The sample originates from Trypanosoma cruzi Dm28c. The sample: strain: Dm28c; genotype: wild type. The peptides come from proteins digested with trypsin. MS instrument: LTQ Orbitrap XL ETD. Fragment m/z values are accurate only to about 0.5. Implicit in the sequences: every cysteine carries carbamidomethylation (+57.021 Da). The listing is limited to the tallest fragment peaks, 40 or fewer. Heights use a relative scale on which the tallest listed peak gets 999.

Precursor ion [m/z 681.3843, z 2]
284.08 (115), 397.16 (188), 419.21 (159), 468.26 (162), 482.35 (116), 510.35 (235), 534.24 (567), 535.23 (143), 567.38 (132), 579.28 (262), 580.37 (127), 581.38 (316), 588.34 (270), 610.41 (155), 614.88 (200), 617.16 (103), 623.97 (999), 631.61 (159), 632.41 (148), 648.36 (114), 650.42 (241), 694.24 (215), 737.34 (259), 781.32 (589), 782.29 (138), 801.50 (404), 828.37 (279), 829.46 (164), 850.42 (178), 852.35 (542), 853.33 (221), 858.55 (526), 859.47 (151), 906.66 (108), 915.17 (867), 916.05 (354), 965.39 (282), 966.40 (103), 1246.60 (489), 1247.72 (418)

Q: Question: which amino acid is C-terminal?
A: Proline, written P.

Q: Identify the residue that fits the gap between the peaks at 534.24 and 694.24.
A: Gap 160.00: cysteine (C) with carbamidomethylation, residue mass 160.03.

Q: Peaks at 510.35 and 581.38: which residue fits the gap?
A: Observed 71.03, residue mass 71.04, matched to alanine (A).

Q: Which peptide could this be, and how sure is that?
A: LAVLLASCPHLAP
Certainty: high

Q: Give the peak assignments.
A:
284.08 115 b3
397.16 188 b4
419.21 159 y4-H2O
468.26 162 unassigned
482.35 116 a5
510.35 235 b5
534.24 567 y5
535.23 143 y5 M+1
567.38 132 unassigned
579.28 262 unassigned
580.37 127 unassigned
581.38 316 b6
588.34 270 b11 2+
610.41 155 unassigned
614.88 200 unassigned
617.16 103 unassigned
623.97 999 b12 2+
631.61 159 unassigned
632.41 148 unassigned
648.36 114 unassigned
650.42 241 b7-H2O
694.24 215 y6
737.34 259 unassigned
781.32 589 y7
782.29 138 y7 M+1
801.50 404 unassigned
828.37 279 b8
829.46 164 b8 M+1
850.42 178 unassigned
852.35 542 y8
853.33 221 y8 M+1
858.55 526 unassigned
859.47 151 unassigned
906.66 108 unassigned
915.17 867 unassigned
916.05 354 unassigned
965.39 282 y9
966.40 103 y9 M+1
1246.60 489 b12
1247.72 418 b12 M+1

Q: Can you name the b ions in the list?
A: b3, b4, b5, b6, b8, b11 and b12.

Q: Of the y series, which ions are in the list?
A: y5, y6, y7, y8 and y9.

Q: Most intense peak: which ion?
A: Ion: b12 2+. m/z: 623.97. Corresponds to the first 12 residues (LAVLLASCPHLA), charge 2+.

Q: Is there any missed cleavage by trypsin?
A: No.